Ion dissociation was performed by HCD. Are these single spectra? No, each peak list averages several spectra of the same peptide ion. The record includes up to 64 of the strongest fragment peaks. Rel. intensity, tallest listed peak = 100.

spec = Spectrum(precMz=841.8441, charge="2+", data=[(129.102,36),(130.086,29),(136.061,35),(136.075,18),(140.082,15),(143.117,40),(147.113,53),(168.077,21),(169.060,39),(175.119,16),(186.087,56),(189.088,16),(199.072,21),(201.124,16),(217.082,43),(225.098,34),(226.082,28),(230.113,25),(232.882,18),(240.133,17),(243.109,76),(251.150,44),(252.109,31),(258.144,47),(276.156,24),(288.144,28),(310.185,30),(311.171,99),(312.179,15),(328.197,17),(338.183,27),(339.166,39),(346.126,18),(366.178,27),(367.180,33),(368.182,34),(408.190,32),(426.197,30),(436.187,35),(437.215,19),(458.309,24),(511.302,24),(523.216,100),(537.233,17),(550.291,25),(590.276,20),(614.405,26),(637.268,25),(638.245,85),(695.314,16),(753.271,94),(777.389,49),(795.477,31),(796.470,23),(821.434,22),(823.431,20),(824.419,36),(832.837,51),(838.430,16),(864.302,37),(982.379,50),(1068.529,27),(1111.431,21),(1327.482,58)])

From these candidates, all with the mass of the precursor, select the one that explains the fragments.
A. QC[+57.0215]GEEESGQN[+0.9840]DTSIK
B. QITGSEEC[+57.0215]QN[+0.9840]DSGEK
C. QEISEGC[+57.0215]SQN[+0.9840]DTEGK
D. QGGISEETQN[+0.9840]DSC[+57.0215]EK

(D)

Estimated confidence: confident, 99%
Marked peaks:
| m/z | ion |
|---|---|
| 129.102 | y1-H2O |
| 130.086 | y1-NH3 |
| 147.113 | y1 |
| 168.077 | b2-H2O |
| 169.060 | b2-NH3 |
| 186.087 | b2 |
| 189.088 | int SE-CO |
| 199.072 | int SE-H2O |
| 201.124 | int IS |
| 217.082 | int SE |
| 225.098 | b3-H2O |
| 226.082 | b3-NH3 |
| 230.113 | int TQ |
| 243.109 | b3 |
| 258.144 | y2-H2O |
| 276.156 | y2 |
| 338.183 | b4-H2O |
| 339.166 | b4-NH3 |
| 346.126 | int SEE |
| 426.197 | b5-NH3 |
| 436.187 | y3 |
| 523.216 | y4 |
| 638.245 | y5 |
| 753.271 | y6 |
| 832.837 | precursor-H2O^2+ |
| 864.302 | y7-NH3 |
| 982.379 | y8 |
| 1111.431 | y9 |
| 1327.482 | y11 |